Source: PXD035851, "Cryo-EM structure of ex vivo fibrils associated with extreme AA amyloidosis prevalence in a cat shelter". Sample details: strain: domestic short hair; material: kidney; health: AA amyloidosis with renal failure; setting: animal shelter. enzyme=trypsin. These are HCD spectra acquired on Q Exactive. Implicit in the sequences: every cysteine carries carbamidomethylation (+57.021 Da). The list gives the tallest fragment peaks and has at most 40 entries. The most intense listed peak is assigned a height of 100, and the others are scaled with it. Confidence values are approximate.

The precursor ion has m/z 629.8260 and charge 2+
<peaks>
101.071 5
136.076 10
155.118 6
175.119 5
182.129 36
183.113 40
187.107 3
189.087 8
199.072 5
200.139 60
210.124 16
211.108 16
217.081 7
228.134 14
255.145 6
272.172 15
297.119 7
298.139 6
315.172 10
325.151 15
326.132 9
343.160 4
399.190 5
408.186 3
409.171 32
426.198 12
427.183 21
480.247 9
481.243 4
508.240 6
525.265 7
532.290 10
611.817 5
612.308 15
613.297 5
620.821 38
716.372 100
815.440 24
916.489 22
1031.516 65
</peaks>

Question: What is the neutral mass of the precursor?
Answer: Taking the proton mass 1.00728 off the m/z and then multiplying by 2 gives 1257.637 Da.

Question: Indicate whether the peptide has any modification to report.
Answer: No modification to report.

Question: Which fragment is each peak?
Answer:
- 101.071: a(1)
- 136.076: imm Y
- 175.119: y(1)
- 187.107: internal VS
- 189.087: internal DT-CO
- 199.072: internal DT-H2O
- 200.139: a(2)
- 210.124: b(2)-H2O
- 211.108: b(2)-NH3
- 217.081: internal DT
- 228.134: b(2)
- 255.145: y(2)-NH3
- 272.172: y(2)
- 315.172: y(5)++
- 325.151: b(3)-H2O
- 326.132: b(3)-NH3
- 343.160: b(3)
- 426.198: b(4)-H2O
- 427.183: b(4)-NH3
- 525.265: b(5)-H2O
- 532.290: y(4)
- 620.821: precursor-H2O++
- 716.372: y(6)
- 815.440: y(7)
- 916.489: y(8)
- 1031.516: y(9)

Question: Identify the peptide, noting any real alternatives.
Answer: QVDTVSPPYPR, probability 0.99

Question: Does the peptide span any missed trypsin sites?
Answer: Missed sites: 0.

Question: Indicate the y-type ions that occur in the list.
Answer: y1, y2, y4, y5, y6, y7, y8 and y9.